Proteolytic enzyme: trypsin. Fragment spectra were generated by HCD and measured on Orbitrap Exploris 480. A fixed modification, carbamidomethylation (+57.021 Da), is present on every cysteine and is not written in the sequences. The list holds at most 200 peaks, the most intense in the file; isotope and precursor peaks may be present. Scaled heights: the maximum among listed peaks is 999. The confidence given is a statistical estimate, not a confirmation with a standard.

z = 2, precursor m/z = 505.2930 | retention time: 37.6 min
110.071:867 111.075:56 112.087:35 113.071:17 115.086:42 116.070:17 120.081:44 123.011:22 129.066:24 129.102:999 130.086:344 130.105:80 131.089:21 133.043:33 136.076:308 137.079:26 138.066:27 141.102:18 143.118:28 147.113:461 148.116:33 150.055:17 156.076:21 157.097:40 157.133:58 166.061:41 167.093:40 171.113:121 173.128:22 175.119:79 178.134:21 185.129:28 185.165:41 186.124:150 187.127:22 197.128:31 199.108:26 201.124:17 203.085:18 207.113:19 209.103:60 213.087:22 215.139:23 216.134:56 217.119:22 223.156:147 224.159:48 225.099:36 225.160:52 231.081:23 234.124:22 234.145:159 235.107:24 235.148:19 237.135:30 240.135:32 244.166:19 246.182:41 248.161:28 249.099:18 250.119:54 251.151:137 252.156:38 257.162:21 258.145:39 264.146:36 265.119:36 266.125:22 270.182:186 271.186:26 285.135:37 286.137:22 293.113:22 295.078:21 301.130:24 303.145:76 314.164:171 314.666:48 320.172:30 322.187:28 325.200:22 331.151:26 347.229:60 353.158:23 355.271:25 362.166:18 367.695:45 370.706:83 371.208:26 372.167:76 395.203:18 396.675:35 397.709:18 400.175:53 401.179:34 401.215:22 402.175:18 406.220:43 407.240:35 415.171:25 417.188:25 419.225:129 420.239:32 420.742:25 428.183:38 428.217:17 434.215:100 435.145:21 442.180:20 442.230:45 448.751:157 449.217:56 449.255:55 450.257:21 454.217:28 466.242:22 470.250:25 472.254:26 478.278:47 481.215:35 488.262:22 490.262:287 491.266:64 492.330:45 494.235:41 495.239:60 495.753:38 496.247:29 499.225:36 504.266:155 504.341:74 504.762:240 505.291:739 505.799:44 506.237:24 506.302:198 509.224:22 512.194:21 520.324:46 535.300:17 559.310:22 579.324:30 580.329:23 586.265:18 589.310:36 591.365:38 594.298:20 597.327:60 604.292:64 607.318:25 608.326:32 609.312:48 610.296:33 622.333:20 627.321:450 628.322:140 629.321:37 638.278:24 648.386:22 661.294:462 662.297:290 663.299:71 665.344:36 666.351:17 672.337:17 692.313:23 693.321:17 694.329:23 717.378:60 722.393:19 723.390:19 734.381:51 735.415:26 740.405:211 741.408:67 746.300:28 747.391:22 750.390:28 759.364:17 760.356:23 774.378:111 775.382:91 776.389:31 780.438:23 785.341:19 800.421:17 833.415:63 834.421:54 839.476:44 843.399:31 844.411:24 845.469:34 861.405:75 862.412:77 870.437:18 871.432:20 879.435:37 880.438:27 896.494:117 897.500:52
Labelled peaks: 147.113 (y1 +K) | 419.225 (y4 +GSQ) | 490.262 (y5 +A) | 627.321 (y6 +H) | 314.164 (y6++) | 740.405 (y7 +I) | 370.706 (y7++) | 839.476 (y8 +V) | 420.239 (y8++) | 896.494 (y9 +G) | 448.751 (y9++) | 171.113 (b2 +LG) | 270.182 (b3 +V) | 520.324 (b5 +IH) | 591.365 (b6 +A) | 648.386 (b7 +G) | 735.415 (b8 +S) | 129.102 (y1-H2O) | 130.086 (y1-NH3) | 257.162 (y2-H2O) | 258.145 (y2-NH3) | 401.215 (y4-H2O) | 472.254 (y5-H2O) | 609.312 (y6-H2O) | 610.296 (y6-NH3) | 722.393 (y7-H2O) | 845.469 (b9-H2O) | 143.118 (a2) | 492.330 (a5) | 505.291 (prec++) | 129.066 (internal-AG) | 157.097 (internal-GV) | 209.103 (internal-HA) | 223.156 (internal-IH-CO) | 251.151 (internal-IH) | 266.125 (internal-HAG) | 322.187 (internal-IHA) | 353.158 (internal-HAGS) | 407.240 (internal-GVIH) | 110.071 (imm. H) | 111.075 (imm. H 13C) | 130.105 (y1-H2O 13C) | 131.089 (y1-NH3 13C) | 148.116 (y1 13C) | 224.159 (internal-IH-CO 13C) | 252.156 (internal-IH 13C) | 271.186 (b3 13C) | 314.666 (y6++ 13C) | 371.208 (y7++ 13C) | 420.742 (y8++ 13C) | 449.255 (y9++ 13C) | 491.266 (y5 13C) | 628.322 (y6 13C) | 629.321 (y6 13C2) | 741.408 (y7 13C) | 897.500 (y9 13C)
Interpretation: LGVIHAGSQK
Confidence in the match: 99%
Modified residues: none | Matched intensity: 52% | Backbone bonds with an ion: 9 of 9 | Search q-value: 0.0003 | Neutral mass: 1008.571 Da | Order not fixed by the main ion series: none
Probably co-isolated: YERPDLSK (2+), giving 234.145 (y2) | 293.113 (b2) | 347.229 (y3) | 449.217 (b3) | 559.310 (y5) | 661.294 (b5) | 774.378 (b6) | 861.405 (b7)